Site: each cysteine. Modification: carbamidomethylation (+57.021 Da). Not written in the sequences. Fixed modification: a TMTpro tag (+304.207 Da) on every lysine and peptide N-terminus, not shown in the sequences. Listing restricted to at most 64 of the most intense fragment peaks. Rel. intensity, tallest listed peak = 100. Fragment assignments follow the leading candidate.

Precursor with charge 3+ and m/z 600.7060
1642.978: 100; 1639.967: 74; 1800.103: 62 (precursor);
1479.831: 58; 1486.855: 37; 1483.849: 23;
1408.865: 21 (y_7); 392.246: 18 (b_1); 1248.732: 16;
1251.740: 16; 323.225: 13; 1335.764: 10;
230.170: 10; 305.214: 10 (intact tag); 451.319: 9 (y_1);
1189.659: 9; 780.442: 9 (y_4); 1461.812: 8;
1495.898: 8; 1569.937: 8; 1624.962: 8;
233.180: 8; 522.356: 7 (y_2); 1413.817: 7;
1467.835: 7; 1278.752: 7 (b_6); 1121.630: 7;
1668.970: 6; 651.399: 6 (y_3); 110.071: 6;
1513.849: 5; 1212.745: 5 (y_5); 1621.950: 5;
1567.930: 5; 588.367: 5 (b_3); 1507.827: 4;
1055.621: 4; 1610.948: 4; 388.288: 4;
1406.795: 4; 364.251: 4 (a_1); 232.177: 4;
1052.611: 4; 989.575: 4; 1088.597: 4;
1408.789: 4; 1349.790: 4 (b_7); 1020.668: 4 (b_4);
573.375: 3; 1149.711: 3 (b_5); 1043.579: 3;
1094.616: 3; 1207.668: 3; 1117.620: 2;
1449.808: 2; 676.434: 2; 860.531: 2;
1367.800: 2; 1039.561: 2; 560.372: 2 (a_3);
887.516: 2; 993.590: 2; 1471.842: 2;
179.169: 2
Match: SPVKEEAK
Confidence: good
PTMs: only the fixed ones; Molecular formula: C62[13C]21H141N13[15N]6O23; Bonds covered: 6 of 7; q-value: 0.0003; Protein's organism: Rattus norvegicus; Precursor neutral mass: 1799.096 Da

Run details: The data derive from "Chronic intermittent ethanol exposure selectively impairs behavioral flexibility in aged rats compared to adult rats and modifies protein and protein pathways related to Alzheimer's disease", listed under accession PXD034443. Sample organism: Rattus norvegicus. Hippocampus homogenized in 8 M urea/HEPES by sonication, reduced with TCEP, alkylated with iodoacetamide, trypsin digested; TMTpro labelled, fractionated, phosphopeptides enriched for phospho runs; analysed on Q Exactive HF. The sample: material: hippocampus; time: aged (70 weeks old at start); tmt mix: ethanol gavage and water gavage rats; fraction: 17. Proteins were proteolysed with trypsin. MS instrument: Q Exactive HF.